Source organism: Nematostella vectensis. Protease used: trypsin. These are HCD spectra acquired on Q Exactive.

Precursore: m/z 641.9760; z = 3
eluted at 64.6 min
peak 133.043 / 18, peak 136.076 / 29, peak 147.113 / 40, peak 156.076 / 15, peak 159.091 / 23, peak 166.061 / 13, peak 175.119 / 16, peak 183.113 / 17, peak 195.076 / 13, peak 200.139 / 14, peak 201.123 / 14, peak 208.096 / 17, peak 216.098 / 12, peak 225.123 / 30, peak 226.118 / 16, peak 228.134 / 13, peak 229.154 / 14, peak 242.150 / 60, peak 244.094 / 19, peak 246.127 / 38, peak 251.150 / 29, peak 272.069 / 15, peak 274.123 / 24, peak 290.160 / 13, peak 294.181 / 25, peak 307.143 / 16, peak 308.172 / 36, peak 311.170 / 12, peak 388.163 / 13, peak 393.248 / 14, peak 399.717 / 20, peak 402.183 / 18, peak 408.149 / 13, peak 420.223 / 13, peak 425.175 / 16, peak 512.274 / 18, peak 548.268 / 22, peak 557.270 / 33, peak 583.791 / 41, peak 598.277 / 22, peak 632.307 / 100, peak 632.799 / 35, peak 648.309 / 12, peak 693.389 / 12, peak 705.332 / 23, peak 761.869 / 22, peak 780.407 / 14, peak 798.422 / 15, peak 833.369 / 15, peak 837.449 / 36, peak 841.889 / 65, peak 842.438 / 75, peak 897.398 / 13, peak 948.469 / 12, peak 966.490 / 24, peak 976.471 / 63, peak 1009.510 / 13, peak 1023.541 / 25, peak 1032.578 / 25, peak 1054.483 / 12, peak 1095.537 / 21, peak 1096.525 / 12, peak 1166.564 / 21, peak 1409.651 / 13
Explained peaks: 133.043 Imm-C(cam); 147.113 y1; 225.123 b2-NH3; 242.150 b2; 246.127 y4-NH3++; 294.181 y2; 388.163 C(cam)LN internal; 393.248 y3; 402.183 b3; 548.268 y10++; 583.791 y11++; 648.309 y12++; 693.389 y6; 705.332 y13++; 761.869 y14++; 833.369 y15-NH3++; 837.449 y8; 841.889 y15++; 897.398 y16-NH3++; 948.469 y9-H2O; 966.490 y9; 1095.537 y10; 1166.564 y11; 1409.651 y13
First choice: LQC(cam)LNEAEEGSGKDVFK, 99%
Mods: carbamidomethylation on C3 | Mass error: +0.9 ppm | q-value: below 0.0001 | Precursor neutral mass: 1922.906 Da